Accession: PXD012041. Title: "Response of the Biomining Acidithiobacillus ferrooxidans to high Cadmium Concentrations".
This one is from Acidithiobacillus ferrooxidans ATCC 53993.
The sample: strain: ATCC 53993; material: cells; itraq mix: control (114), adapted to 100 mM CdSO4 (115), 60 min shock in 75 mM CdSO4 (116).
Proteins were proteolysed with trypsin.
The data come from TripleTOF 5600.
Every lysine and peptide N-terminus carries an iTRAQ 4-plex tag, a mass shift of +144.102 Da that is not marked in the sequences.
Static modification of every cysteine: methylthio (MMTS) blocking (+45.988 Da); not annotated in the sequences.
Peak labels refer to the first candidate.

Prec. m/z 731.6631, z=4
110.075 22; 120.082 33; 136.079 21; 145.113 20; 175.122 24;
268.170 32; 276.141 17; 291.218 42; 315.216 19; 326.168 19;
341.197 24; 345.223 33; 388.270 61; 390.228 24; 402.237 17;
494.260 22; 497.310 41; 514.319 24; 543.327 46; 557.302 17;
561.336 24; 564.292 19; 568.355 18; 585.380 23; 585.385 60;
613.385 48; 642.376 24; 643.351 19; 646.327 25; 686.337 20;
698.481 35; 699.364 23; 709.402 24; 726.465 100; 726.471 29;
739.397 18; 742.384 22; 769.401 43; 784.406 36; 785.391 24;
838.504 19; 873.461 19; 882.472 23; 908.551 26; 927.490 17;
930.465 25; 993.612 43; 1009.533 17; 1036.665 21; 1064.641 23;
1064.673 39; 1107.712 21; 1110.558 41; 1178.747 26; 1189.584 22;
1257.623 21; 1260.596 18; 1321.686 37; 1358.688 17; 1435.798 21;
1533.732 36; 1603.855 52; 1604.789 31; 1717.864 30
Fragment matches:
  175.122 y1 +R
  345.223 y3 +VA
  646.327 y5 +WD
  564.292 y9²⁺
  1604.789 y14
  514.319 b3 +RVN
  613.385 b4 +V
  726.471 b5 +L
  993.612 b8 +PLG
  497.310 b8²⁺
  1064.673 b9 +A
  568.355 b10²⁺ +A
  784.406 y6-H2O
  785.391 y6-NH3
  1110.558 y9-NH3
  1257.623 y10-NH3
  1358.688 y11-NH3
  1036.665 a9
  326.168 int. PID
  120.082 Imm-F
First choice: RVNVLPLGAAALAGTTFPIDRWDVAR
P(correct): 90%
Calculated mass: 2922.6314 Da
Mass error: -2.8 ppm
Backbone bonds with an ion: 11 of 25
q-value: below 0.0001
Organism: Acidithiobacillus ferrooxidans
Precursor neutral mass: 2922.623 Da
Order taken from the database: R1-N3, P6-G8, A11-L12, A13-F17, P18-R21, W22-D23, V24-A25